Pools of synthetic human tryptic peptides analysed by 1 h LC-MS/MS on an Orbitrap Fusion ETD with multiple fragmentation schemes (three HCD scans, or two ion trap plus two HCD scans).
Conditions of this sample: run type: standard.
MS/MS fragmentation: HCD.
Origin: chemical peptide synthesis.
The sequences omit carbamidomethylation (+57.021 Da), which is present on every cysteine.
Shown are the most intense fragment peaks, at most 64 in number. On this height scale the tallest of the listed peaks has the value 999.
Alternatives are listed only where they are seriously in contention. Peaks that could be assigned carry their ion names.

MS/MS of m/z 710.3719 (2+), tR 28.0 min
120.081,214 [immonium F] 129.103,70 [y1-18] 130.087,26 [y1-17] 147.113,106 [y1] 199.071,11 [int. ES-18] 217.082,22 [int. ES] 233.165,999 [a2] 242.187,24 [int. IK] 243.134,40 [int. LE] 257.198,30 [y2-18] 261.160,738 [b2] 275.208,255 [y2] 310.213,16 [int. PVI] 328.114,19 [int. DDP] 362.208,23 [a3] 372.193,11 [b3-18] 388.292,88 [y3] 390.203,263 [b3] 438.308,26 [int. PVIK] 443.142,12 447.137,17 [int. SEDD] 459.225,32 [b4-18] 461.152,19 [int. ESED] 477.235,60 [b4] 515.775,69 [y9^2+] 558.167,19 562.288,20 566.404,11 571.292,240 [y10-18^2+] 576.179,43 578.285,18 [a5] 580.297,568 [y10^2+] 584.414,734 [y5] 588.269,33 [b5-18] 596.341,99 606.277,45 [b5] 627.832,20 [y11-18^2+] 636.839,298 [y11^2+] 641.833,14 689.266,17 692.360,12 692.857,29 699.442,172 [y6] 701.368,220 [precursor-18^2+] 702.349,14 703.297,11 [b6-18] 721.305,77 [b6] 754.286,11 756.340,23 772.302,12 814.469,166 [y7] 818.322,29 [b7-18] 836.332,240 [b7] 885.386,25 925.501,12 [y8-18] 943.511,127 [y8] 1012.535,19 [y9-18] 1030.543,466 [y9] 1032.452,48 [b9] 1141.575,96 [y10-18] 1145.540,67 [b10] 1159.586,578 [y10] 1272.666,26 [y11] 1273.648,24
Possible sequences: {"FLESEDDPVIKK": 0.99}
Formula: C64H102N14O22
Precursor mass error: -0.0 ppm
Stretches of unproven order: P8-V9